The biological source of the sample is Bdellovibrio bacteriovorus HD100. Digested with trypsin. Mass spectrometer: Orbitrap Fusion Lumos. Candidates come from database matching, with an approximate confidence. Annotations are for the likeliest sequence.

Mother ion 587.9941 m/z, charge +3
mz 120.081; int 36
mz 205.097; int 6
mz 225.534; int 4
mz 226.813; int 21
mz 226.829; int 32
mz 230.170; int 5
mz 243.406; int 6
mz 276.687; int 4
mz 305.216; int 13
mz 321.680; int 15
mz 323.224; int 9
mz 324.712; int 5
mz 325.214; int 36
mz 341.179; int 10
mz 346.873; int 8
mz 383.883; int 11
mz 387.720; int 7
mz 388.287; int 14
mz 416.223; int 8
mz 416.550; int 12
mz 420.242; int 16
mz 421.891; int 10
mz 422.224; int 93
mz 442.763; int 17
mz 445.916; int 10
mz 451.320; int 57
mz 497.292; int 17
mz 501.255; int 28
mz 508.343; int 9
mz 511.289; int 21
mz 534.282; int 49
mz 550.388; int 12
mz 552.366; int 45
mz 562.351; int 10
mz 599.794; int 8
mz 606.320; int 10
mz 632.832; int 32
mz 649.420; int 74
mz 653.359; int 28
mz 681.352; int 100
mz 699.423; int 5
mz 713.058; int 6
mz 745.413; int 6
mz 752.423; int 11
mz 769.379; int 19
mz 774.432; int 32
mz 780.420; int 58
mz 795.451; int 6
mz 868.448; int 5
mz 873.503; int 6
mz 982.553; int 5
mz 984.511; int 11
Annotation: 451.320 y1 +K[TMTpro], 552.366 y2 +T, 276.687 y2^2, 649.420 y3 +P, 325.214 y3^2, 982.553 y6 +FGE, 420.242 b1 +[TMTpro]-D, 534.282 b2 +N, 681.352 b3 +F, 780.420 b4 +V, 984.511 b6 +FG, 653.359 a3, 752.423 a4, 205.097 internal FG, 120.081 imm(F), 305.216 intact tag
Proposed peptides:
- [TMTpro]-DNFVFGEPTK[TMTpro], confident, 99%
Modified residues: a TMTpro tag on the N-terminus and a TMTpro tag on K10; Theoretical neutral mass: 1760.9594 Da; Intensity explained: 51%; Cleavages seen: 8 of 9; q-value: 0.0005; Protein: mannose-1-phosphate guanylyltransferase (manC, Q6MJ44); Residues: 295-304; Residues the ladder does not order: F5-G6